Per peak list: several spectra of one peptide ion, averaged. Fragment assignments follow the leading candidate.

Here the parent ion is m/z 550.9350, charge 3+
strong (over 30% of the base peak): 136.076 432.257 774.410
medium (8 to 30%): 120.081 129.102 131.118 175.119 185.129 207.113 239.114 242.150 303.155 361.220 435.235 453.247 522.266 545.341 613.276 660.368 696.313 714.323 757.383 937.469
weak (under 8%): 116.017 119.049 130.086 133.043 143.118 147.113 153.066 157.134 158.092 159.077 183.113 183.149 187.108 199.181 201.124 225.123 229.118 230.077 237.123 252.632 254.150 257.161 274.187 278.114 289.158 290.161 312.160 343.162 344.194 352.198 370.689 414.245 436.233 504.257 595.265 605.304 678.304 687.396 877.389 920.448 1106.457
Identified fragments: y1 175.119 | y2 274.187 | y3 361.220 | y4 432.257 | y5 545.341 | y6 660.368 | y7 774.410 | y8 937.469 | b2 239.114 | b3 352.198 | b4 453.247 | b5 613.276 | b6 714.323 | b7 877.389 | b9 1106.457 | y1-NH3 158.092 | y2-NH3 257.161 | y3-NH3 344.194 | y4-H2O 414.245 | y8-NH3 920.448 | b4-H2O 435.235 | b5-H2O 595.265 | b6-H2O 696.313 | int. LA-CO 157.134 | int. AS 159.077 | int. LA 185.129 | int. SV 187.108 | int. DL-CO 201.124 | int. DL 229.118 | int. ND 230.077 | int. YN 278.114 | int. NDL 343.162 | imm(C(cam)) 133.043 | imm(Y) 136.076 | b4-H2O isotope 436.233
Peptide call: HTLTC(+57.02)TYNDLASVR
Confidence: firm, 99%
Share of listed intensity explained: 69%

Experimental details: The sample under study is from Escherichia coli. The technique used to fragment the peptides was HCD.